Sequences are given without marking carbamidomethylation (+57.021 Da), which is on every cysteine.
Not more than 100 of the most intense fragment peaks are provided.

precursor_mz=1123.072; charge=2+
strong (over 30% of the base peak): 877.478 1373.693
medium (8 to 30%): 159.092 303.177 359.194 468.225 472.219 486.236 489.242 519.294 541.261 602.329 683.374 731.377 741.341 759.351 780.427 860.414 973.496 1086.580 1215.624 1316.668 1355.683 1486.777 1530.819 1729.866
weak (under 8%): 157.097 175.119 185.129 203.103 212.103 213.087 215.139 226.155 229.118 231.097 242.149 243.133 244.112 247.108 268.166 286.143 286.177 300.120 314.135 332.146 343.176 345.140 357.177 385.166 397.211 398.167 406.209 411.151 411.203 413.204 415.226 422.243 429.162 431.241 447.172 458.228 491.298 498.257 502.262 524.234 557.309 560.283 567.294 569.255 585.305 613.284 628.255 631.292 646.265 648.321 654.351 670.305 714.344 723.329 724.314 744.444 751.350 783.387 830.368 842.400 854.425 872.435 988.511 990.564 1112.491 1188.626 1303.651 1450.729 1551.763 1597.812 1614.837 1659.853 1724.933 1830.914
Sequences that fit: {"IATETDQIGTEIIEELGEQR": "90%"}
Calculated mass: 2244.1121 Da | Bonds covered: 17 of 19 | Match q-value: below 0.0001 | Observed mass: 2244.129 Da | Order not fixed by the main ion series: I1-A2, G17-E18
Assignments: {"y12": 1373.693, "y13": 1486.777, "y8": 973.496, "y7": 860.414, "y9": 1086.580, "y4": 489.242, "y11": 1316.668, "y2": 303.177, "y6": 731.377, "y5": 602.329, "y10": 1215.624, "y4-NH3": 472.219, "b7": 759.351, "y15": 1729.866, "y12-H2O": 1355.683, "b7-H2O": 741.341, "TDQ internal": 345.140, "y1": 175.119, "y14": 1614.837, "TE internal": 231.097, "y14-NH3": 1597.812, "TE-CO internal": 203.103, "y16": 1830.914, "y5-NH3": 585.305, "b2": 185.129, "EI-CO internal": 215.139, "y6-NH3": 714.344, "b4-H2O": 397.211, "b3-H2O": 268.166, "b6": 631.292, "EI internal": 243.133, "b8": 872.435, "TE-H2O internal": 213.087, "b3": 286.177, "b8-H2O": 854.425, "b5-H2O": 498.257, "QI internal": 242.149, "TETD internal": 447.172, "b6-H2O": 613.284, "TDQI internal": 458.228, "TET internal": 332.146, "DQI internal": 357.177, "TET-H2O internal": 314.135, "y7-H2O": 842.400}

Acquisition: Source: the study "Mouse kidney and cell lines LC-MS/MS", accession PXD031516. Sample species: Mus musculus. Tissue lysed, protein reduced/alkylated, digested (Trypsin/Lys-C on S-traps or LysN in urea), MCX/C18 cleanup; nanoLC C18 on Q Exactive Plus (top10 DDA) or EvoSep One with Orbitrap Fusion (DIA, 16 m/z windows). Experimental condition: genotype: wild type. Digestion: trypsin. Fragmentation mode: HCD.